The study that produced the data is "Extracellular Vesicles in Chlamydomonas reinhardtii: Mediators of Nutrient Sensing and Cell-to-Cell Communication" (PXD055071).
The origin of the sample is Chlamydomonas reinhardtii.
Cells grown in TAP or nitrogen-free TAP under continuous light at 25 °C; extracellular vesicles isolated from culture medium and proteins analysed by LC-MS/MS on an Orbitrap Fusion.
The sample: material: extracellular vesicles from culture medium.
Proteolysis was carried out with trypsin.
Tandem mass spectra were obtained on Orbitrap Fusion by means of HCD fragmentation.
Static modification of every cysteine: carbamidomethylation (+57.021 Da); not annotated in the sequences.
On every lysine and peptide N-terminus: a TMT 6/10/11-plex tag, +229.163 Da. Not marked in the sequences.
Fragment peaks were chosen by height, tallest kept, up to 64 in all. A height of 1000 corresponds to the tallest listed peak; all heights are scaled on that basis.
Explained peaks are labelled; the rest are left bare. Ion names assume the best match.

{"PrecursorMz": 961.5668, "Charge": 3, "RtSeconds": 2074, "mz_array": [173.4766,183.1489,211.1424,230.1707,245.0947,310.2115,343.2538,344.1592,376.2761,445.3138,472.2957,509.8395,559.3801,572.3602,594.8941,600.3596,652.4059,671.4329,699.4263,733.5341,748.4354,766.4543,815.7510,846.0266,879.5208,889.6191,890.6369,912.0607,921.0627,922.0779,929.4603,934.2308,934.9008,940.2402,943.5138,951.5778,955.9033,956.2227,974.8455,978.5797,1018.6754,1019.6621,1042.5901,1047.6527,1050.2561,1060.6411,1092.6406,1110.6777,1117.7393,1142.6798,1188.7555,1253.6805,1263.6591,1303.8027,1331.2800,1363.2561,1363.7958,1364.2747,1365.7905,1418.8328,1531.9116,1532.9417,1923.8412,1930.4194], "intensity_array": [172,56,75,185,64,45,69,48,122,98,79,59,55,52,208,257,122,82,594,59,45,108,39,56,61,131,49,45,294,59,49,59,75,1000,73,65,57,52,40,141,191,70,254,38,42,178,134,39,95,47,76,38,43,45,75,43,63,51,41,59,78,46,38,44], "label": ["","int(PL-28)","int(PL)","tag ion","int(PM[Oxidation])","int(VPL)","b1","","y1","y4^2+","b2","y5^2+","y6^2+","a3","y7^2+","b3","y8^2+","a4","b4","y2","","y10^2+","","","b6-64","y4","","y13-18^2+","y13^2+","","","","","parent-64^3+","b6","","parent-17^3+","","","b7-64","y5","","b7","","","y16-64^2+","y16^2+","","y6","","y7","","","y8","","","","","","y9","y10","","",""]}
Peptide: IEQVPM[Oxidation]VPLVLDDAVEGVKK
Chance of being right: 0.99
Chemical formula: C122[13C]12H227N26[15N]3O37S
Calculated mass: 2881.6807 Da
Precursor mass error: -0.7 ppm
Share of listed intensity explained: 78%
Cleavages seen: 15 of 19
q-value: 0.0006
From protein: Large ribosomal subunit protein uL4 C-terminal domain-containing protein (CHLRE_09g397697v5, A8J0I0)
Residues: 144-163
Organism: Chlamydomonas reinhardtii
Precursor neutral mass: 2881.679 Da
Order taken from the database: P5-M6, P8-V10, G17-V18